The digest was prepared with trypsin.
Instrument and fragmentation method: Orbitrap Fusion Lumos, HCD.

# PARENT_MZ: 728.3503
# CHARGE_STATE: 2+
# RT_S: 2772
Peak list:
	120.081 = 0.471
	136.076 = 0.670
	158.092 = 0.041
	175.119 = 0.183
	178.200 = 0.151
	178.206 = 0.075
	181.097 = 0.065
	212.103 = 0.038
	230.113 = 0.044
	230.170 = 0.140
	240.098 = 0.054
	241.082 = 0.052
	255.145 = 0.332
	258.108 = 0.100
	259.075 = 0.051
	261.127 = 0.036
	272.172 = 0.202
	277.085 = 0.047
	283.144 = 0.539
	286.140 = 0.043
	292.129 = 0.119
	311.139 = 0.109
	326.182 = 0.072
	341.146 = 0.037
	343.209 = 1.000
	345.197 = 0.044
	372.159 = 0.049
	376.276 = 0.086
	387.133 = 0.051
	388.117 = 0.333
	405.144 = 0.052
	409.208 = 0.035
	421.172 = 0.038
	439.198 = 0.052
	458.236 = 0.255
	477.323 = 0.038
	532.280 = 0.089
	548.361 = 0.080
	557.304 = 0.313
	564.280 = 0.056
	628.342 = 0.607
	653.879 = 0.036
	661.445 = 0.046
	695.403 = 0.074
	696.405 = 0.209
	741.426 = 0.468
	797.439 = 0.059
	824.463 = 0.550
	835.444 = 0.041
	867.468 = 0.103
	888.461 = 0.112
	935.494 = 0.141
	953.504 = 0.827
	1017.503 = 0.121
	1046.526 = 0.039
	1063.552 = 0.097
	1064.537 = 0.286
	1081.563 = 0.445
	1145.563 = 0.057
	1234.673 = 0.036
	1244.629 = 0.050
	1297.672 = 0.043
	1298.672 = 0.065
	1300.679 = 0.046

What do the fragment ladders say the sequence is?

Charge 2+ and m/z 728.3503 put the neutral mass of the precursor at 1454.686 Da.

Start at 19.018 (water plus a proton) and follow the y series from the C-terminus:
y1 175.119: +156.101 = R
y2 272.172: +97.053 = P
y3 343.209: +71.037 = A
y4 458.236: +115.027 = D
y5 557.304: +99.068 = V
y6 628.342: +71.038 = A
y7 741.426: +113.084 = L/I
y8 888.461: +147.035 = M(+15.99)
y9 1017.503: +129.042 = E
y10 1145.563: +128.060 = Q
Step from the last y ion to MH+: 310.13 = a gap that may be F + Y (this step gives no order)

For the b series, read from the N-terminus and start from a proton (1.007):
b2 311.139: +310.132 = a gap that may be F + Y (this step gives no order)
b3 439.198: +128.059 = Q

These steps get as far as [gap 310.132]QEM(ox)LAVDAPR, leaving the gaps open. L is written for L/I.

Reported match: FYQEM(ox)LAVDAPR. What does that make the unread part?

- FY: calculated 310.132, observed 310.132
Calculated mass 1454.686 Da; observed 1454.686 Da.

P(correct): 99%
Ion assignments:
175.12 y1
272.17 y2
343.21 y3
458.24 y4
557.30 y5
628.34 y6
741.43 y7
888.46 y8
1017.50 y9
1145.56 y10
311.14 b2
439.20 b3
158.09 y1-NH3
255.15 y2-NH3
326.18 y3-NH3
824.46 y8-CH4SO
953.50 y9-CH4SO
1081.56 y10-CH4SO
564.28 y10-H2O^2
1244.63 y11-CH4SO
283.14 a2
230.11 internal QE-CO
240.10 internal QE-H2O
258.11 internal QE
259.08 internal EM(ox)-H2O
261.13 internal M(ox)L
277.09 internal EM(ox)
286.14 internal AVD
292.13 internal YQ
387.13 internal QEM(ox)-H2O
405.14 internal QEM(ox)
421.17 internal YQE
120.08 Imm-F
136.08 Imm-Y